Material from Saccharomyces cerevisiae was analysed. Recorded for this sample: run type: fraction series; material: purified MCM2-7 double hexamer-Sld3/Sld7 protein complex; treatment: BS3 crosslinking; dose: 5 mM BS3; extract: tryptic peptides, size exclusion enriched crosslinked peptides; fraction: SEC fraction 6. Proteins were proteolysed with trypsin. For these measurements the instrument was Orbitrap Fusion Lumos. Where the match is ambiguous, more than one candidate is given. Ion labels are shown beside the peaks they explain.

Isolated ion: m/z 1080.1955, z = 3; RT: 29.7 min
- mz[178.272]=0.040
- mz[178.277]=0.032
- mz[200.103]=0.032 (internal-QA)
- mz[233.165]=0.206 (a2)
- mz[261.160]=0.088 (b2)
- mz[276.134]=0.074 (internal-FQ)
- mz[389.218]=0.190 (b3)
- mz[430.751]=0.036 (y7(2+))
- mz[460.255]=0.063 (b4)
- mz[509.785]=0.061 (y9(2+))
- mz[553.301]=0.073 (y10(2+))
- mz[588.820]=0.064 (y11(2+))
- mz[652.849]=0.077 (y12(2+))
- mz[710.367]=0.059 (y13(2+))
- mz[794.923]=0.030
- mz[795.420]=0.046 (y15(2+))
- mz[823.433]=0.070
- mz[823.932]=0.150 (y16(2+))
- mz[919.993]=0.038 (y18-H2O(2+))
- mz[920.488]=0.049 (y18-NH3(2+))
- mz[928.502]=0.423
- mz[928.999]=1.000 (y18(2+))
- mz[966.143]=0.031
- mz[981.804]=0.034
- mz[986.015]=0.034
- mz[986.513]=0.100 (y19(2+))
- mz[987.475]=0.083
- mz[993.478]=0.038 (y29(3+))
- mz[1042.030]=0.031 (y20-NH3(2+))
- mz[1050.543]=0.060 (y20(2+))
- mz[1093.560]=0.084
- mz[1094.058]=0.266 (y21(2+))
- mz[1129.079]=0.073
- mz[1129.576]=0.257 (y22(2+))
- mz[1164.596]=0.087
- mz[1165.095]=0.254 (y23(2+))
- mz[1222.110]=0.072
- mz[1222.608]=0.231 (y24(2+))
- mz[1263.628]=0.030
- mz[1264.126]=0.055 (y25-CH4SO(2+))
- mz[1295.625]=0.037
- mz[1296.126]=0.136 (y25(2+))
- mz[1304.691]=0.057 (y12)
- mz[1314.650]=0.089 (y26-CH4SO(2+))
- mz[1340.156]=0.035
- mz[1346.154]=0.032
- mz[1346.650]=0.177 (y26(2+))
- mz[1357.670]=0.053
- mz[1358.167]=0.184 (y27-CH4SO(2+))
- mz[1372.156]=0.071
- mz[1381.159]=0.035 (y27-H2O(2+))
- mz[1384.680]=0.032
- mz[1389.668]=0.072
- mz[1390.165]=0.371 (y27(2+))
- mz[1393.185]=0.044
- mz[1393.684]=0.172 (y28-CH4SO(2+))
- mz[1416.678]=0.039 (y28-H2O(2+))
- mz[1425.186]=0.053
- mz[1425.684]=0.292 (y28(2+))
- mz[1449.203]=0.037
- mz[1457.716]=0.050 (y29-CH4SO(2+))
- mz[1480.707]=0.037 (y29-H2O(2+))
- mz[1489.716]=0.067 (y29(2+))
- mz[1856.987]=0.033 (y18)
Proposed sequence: LFQASTM[Oxidation]DAASQDPIGGLN[Deamidated]QASGTSLSEIRR
Conf.: near certain, 98%
Molecular formula: C134H220N40O51S
Precursor error: +2.3 ppm
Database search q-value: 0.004
Protein's organism: Saccharomyces cerevisiae
Observed mass: 3237.565 Da
Order not shown by the fragments: L1-F2, P14-I15, G17-L18, G23-T24, S25-R31